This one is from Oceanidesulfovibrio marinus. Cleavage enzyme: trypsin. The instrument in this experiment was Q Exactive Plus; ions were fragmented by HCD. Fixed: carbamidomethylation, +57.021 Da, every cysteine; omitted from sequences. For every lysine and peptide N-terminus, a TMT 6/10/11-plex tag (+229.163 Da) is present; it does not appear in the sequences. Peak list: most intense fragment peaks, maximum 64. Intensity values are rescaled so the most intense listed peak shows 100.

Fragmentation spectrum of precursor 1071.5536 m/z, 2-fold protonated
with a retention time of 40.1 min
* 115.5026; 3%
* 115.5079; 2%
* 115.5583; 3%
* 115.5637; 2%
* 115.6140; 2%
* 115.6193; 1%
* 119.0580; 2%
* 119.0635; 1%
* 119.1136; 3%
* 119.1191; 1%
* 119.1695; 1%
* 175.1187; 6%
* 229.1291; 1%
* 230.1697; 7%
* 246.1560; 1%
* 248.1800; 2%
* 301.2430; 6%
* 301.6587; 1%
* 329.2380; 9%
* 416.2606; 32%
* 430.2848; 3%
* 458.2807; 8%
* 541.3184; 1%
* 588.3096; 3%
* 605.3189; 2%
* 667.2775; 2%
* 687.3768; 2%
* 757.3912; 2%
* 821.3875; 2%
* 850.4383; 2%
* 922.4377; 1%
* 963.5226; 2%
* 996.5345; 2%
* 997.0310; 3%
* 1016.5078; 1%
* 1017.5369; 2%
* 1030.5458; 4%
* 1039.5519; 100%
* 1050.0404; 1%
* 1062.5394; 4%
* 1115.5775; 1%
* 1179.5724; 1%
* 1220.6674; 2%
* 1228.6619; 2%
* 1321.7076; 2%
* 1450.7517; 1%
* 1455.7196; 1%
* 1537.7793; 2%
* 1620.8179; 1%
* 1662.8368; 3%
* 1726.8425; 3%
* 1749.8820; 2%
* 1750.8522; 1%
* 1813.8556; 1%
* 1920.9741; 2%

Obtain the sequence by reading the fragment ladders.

The precursor at m/z 1071.5536 with charge 2+ has a neutral mass of 2141.093 Da.

y ladder (C-terminus first), start = water + proton (19.018):
y1 175.1187: +156.1009 = R
y2 246.1560: +71.0373 = A
y4 416.2606: +170.1046 = a gap, perhaps A + V, or G + L/I
y6 588.3096: +172.0490 = a gap, perhaps D + G
y7 687.3768: +99.0672 = V
y8 850.4383: +163.0615 = Y
y9 963.5226: +113.0843 = L/I
y ion 1220.6674: +257.1448 = a gap, perhaps R + T
y ion 1321.7076: +101.0402 = T
y ion 1450.7517: +129.0441 = E
y ion 1537.7793: +87.0276 = S
y ion 1813.8556: +276.0763 = a gap, perhaps E + M(+15.99)
The gap from the last y ion to the whole peptide (MH+) is 328.24, which corresponds to V with the terminal +229.16

b series, N-terminal residue first, counted from a proton (1.007):
b1 329.2380: +328.2307 = V with the terminal +229.16
b2 458.2807: +129.0427 = E
b3 605.3189: +147.0382 = M(+15.99)
b5 821.3875: +216.0686 = a gap, perhaps D + T, or E + S
b6 922.4377: +101.0502 = T
b ion 1179.5724: +257.1347 = a gap, perhaps A + W, or R + T
b ion 1455.7196: +276.1472 = a gap, perhaps L/I + Y
b ion 1726.8425: +271.1229 = a gap, perhaps D + R

The steps fix VEM[Oxidation]SET[257.1347]LYV[172.0490][170.1046]AR, where a mass stands for residues that they leave open. Mass does not tell L from I, so L stands for either.

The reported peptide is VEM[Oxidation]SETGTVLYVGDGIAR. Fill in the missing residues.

257.1347: GTV, 257.138 by calculation
172.0490: GD, 172.048 by calculation
170.1046: GI, 170.106 by calculation
Total: 2141.088 Da calculated, 2141.093 Da from the precursor.

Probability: 99%
Marked peaks: 175.1187 is y1 | 246.1560 is y2 | 416.2606 is y4 | 588.3096 is y6 | 687.3768 is y7 | 850.4383 is y8 | 963.5226 is y9 | 1220.6674 is y12 | 1321.7076 is y13 | 1450.7517 is y14 | 1537.7793 is y15 | 1813.8556 is y17 | 329.2380 is b1 | 458.2807 is b2 | 605.3189 is b3 | 821.3875 is b5 | 922.4377 is b6 | 1179.5724 is b9 | 1455.7196 is b11 | 1726.8425 is b14 | 229.1291 is y2-NH3 | 1620.8179 is y16-CH4SO | 541.3184 is b3-CH4SO | 757.3912 is b5-CH4SO | 1016.5078 is b8-CH4SO | 1115.5775 is b9-CH4SO | 1228.6619 is b10-CH4SO | 1662.8368 is b14-CH4SO | 301.2430 is a1 | 430.2848 is a2 | 1039.5519 is precursor-CH4SO^2 | 1062.5394 is precursor-H2O^2 | 230.1697 is tag ion